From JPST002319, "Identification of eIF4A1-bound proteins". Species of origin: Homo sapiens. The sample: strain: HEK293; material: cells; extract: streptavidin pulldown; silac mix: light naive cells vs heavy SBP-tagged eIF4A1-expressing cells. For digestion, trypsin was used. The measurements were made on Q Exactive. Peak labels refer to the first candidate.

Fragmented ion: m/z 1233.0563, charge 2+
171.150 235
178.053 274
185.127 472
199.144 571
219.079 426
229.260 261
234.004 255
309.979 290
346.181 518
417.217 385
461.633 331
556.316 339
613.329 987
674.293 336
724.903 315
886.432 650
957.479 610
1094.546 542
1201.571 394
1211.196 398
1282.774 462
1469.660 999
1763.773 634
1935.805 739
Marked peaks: a2 (171.150), y1 (185.127), b2 (199.144), internal M(ox)A (219.079), b3 (346.181), b4 (417.217), y5 (556.316), y6 (613.329), y8 (886.432), y9 (957.479), y10 (1094.546), y14 (1469.660), y16 (1763.773), y18 (1935.805)
Peptide: VVM(ox)ALGDYMGASC(cam)HAC(cam)IGGTNVR(+10)
Confidence: 99%
Calculated monoisotopic mass: 2464.0995 Da; Explained intensity: 71%; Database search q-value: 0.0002; Protein: Eukaryotic initiation factor 4A-I (EIF4A1, P60842); Residues: 119-141; Species: Homo sapiens; Neutral mass: 2464.098 Da; Order not fixed by the main ion series: G6-D7, Y8-M9, G10-C13, C16-I17, G19-V22